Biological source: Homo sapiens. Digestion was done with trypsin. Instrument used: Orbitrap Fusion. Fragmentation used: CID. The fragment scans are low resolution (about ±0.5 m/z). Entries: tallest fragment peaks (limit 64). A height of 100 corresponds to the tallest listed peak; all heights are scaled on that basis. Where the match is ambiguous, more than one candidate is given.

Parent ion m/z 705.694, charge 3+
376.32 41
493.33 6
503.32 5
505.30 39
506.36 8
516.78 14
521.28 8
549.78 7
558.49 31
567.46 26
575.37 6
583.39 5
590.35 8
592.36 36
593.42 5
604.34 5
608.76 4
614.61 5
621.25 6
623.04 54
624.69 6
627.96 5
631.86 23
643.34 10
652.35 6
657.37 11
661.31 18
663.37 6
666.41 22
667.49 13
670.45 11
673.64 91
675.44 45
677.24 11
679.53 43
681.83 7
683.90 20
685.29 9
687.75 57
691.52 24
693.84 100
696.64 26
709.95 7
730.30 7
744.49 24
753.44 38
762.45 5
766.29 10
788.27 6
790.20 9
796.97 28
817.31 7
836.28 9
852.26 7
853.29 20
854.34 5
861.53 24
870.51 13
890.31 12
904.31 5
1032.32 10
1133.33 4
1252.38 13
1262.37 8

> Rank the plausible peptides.
1. [TMT6plex]-LC[Carbamidomethyl]SLSNQTESSSSEK[TMT6plex] (99%)

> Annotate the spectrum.
376.32: y1, 503.32: b2, 505.30: y2, 506.36: y2 M+1, 516.78: b7++, 558.49: b8-H2O++, 567.46: b8++, 575.37: y3-NH3, 590.35: b3, 592.36: y3, 593.42: y3 M+1, 623.04: b9-H2O++, 631.86: b9++, 661.31: y4-H2O, 663.37: y10++, 666.41: b10-H2O++, 675.44: b10++, 679.53: y4, 709.95: b11-H2O++, 753.44: b12-H2O++, 766.29: y5, 796.97: b13-H2O++, 861.53: b14-H2O++, 870.51: b14++